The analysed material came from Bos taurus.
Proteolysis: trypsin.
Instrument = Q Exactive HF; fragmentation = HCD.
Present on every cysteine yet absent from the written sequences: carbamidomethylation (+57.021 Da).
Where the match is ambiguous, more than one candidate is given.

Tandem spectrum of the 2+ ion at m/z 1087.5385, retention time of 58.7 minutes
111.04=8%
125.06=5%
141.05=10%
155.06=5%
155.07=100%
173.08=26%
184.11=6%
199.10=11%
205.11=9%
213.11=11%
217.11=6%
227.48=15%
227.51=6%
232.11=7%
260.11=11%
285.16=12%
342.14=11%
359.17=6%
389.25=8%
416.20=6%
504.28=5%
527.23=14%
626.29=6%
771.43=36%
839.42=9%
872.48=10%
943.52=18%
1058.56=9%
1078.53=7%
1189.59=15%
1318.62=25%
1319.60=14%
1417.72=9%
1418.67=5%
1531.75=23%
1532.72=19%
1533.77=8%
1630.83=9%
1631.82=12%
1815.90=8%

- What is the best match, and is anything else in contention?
  QMVGQVNVEMDATPGIDLTR, very high

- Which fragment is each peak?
  a2	232.11
b2	260.11
VGQ internal	285.16
b3-NH3	342.14
b3	359.17
y3	389.25
b4	416.20
y4	504.28
b5-NH3	527.23
b6-NH3	626.29
y7	771.43
b8-NH3	839.42
y8	872.48
y9	943.52
y10	1058.56
parent-H2O^2+	1078.53
y11	1189.59
y12	1318.62
y13	1417.72
y14	1531.75
y15	1630.83
y15 13C	1631.82
y17	1815.90

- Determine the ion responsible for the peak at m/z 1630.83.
  m/z 1630.83 is identified as y15, representing the last 15 residues (VNVEMDATPGIDLTR), charge 1+.

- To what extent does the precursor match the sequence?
  The error is +5.4 ppm, given a calculated m/z of 1087.5326.

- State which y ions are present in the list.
  y3, y4, y7, y8, y9, y10, y11, y12, y13, y14, y15 and y17.

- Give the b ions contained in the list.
  b2, b3 and b4.